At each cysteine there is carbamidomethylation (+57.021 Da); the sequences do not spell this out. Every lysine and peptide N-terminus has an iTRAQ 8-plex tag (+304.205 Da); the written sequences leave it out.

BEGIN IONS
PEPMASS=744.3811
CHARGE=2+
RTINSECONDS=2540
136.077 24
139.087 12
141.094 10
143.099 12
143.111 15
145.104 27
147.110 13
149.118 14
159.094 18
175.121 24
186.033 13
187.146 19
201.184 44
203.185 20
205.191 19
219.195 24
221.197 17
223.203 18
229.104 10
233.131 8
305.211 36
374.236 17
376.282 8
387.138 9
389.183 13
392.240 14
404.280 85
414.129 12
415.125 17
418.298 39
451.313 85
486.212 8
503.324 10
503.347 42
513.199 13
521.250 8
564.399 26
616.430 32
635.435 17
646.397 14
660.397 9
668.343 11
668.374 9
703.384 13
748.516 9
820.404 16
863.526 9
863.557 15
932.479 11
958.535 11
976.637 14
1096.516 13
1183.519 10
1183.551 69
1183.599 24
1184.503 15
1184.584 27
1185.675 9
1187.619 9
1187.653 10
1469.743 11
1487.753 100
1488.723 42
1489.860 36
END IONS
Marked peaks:
imm(W)	159.094
y(1)	175.121
intact tag	305.211
b(1)	392.240
y(4)	521.250
b(3)	668.343
y(6)	820.404
y(8)	1096.516
precursor	1487.753
Putative peptide: SFEWLSQMR
Est. probability: 90%
Could also be: none found
Modifications: only the fixed ones
Calculated mass: 1486.7545 Da
Precursor error: -4.6 ppm
Intensity explained: 18%
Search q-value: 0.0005
Protein match: AAA+ ATPase domain-containing protein (DYNC1H1, A0ABI7XU61)
Organism: Felis catus

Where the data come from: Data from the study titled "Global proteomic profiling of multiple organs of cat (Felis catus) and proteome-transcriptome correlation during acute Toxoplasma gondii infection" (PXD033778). This sample is of Felis catus origin. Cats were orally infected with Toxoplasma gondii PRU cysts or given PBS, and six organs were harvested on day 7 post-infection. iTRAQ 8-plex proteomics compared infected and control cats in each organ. Recorded for this sample: time: 7 days post-infection. Digested with trypsin. Measurements were performed with TripleTOF 5600 as the instrument.